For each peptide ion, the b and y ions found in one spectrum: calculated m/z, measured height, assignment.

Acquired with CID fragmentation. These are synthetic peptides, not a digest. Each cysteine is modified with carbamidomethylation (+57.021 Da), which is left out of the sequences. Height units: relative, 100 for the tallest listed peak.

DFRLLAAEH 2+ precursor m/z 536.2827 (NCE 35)
156.077	5	y1
266.648	3	b4++
285.119	2	y2
356.156	3	y3
405.235	2	y7++
419.204	2	b3
427.194	5	y4
478.769	100	y8++
645.372	5	b5
653.362	2	y6
716.409	5	b6
787.446	9	b7
916.489	35	b8

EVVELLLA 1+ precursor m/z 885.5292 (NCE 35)
457.229	1	b4
558.350	1	y5
570.313	10	b5
683.397	56	b6
796.482	100	b7

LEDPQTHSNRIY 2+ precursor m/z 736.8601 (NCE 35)
358.161	3	b3
411.193	6	b7++
445.728	2	y7++
451.266	2	y3
511.731	2	b9++
558.283	100	y9++
565.309	6	y4
583.272	2	b5
589.781	24	b10++
615.797	39	y10++
646.323	23	b11++
652.341	17	y5
680.318	2	y11++
684.320	4	b6
789.400	16	y6
821.379	8	b7
890.448	15	y7
908.411	2	b8
1018.506	1	y8
1022.454	1	b9
1115.559	7	y9
1230.586	3	y10

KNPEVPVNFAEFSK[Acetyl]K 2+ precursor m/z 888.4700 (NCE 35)
317.218	1	y2
404.250	2	y3
469.241	1	b4
551.319	13	y4
568.309	11	b5
604.819	1	y10++
654.353	2	y11++
680.361	3	y5
751.398	3	y6
764.430	2	b7
767.401	10	y13++
815.417	2	b14++
824.422	10	y14++
878.473	2	b8
898.467	2	y7
1012.510	5	y8
1025.542	1	b9
1096.579	2	b10
1111.578	2	y9
1208.631	100	y10
1225.621	4	b11
1307.699	9	y11
1372.690	2	b12
1436.742	1	y12
1459.722	1	b13
1533.795	32	y13
1629.827	2	b14
1647.838	2	y14

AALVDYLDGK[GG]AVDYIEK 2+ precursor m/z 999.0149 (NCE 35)
355.234	5	b4
389.239	11	y3
470.261	9	b5
552.303	40	y4
568.801	1	y9++
616.320	1	b11++
626.314	2	y10++
633.324	18	b6
665.854	1	b12++
667.330	52	y5
682.856	2	y11++
723.367	1	b13++
746.408	19	b7
764.388	14	y12++
766.398	27	y6
804.899	3	b14++
821.902	18	y13++
837.435	62	y7
861.435	37	b8
871.436	9	y14++
918.457	5	b9
925.962	3	b16++
927.978	6	y15++
963.496	2	y16++
1079.573	14	y8
1136.595	100	y9
1160.595	23	b10
1231.632	10	b11
1251.622	77	y10
1330.700	23	b12
1364.706	38	y11
1445.727	18	b13
1527.769	21	y12
1608.790	9	b14
1642.796	25	y13
1721.875	13	b15
1741.864	3	y14
1850.917	4	b16

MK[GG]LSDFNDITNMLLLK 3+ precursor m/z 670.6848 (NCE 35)
244.138	1	b3++
260.197	7	y2
373.281	14	y3
374.186	9	b2
416.752	11	y7++
418.702	2	b6++
473.294	10	y8++
475.724	8	b7++
486.365	12	y4
487.270	8	b3
530.807	5	y9++
533.237	31	b8++
574.302	5	b4
587.829	9	y10++
589.779	41	b9++
617.405	13	y5
640.303	21	b10++
661.363	31	y11++
689.329	6	b5
697.324	5	b11++
718.876	3	y12++
731.448	26	y6
762.845	19	b12++
819.387	21	b13++
832.496	100	y7
836.397	10	b6
875.929	22	b14++
932.471	10	b15++
940.003	2	y15++
945.580	14	y8
950.440	5	b7
1060.607	6	y9
1065.467	18	b8
1174.650	1	y10
1178.551	2	b9

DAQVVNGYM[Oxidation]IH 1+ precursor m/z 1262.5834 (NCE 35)
414.198	4	b4
416.196	14	y3
513.267	11	b5
579.260	10	y4
627.310	7	b6
636.281	30	y5
684.331	11	b7
750.324	69	y6
847.394	36	b8
849.392	43	y7
948.461	27	y8
994.430	41	b9
1076.519	8	y9
1107.514	54	b10
1147.556	100	y10

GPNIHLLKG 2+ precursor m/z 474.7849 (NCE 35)
155.081	2	b2
204.134	25	y2
269.124	8	b3
284.184	2	y5++
317.218	17	y3
340.726	3	y6++
373.221	4	b7++
382.208	12	b4
397.748	8	y7++
430.302	24	y4
437.269	46	b8++
446.274	23	y8++
519.267	19	b5
567.361	43	y5
632.352	25	b6
680.445	17	y6
745.436	100	b7
794.488	13	y7

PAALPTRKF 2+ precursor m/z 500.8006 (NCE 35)
166.086	1	y1
169.097	12	b2
240.134	40	b3
294.181	3	y2
324.695	2	y5++
353.218	29	b4
354.214	7	b7++
381.237	2	y6++
416.756	11	y7++
418.261	18	b8++
450.271	1	b5
452.274	5	y8++
551.319	2	b6
648.383	100	y5
707.420	2	b7
761.467	12	y6
832.504	13	y7
835.515	2	b8
903.541	3	y8

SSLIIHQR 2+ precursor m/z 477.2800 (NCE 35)
175.119	8	y1
277.164	5	y4++
288.155	27	b3
303.178	28	y2
333.706	17	y5++
390.224	48	b7++
401.239	29	b4
433.764	11	y7++
440.236	73	y3
514.324	8	b5
553.320	100	y4
651.382	14	b6
666.405	41	y5
779.441	11	b7

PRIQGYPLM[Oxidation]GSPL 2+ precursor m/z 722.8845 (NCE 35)
229.155	32	y2
254.161	3	b2
316.187	4	y3
358.198	7	b6++
367.245	2	b3
373.208	4	y4
463.266	2	b8++
495.304	19	b4
520.244	6	y5
536.784	9	b9++
552.325	12	b5
565.295	6	b10++
608.811	40	b11++
633.328	10	y6
657.337	100	b12++
674.358	13	y12++
715.389	66	b6
730.380	18	y7
812.441	5	b7
893.444	6	y8
925.525	20	b8
950.465	9	y9
1072.561	20	b9
1078.524	3	y10
1129.582	9	b10
1191.608	3	y11
1216.614	93	b11
1313.667	1	b12

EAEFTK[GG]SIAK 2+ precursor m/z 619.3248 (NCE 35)
201.087	4	b2
218.150	15	y2
330.130	13	b3
331.234	12	y3
381.229	2	y6++
418.266	71	y4
454.764	37	y7++
477.198	4	b4
510.753	58	b8++
519.285	60	y8++
546.272	3	b9++
554.803	17	y9++
578.246	9	b5
660.404	70	y5
761.452	100	y6
820.384	21	b6
907.416	5	b7
908.520	63	y7
1020.500	15	b8
1037.563	22	y8
1091.537	20	b9
1108.600	3	y9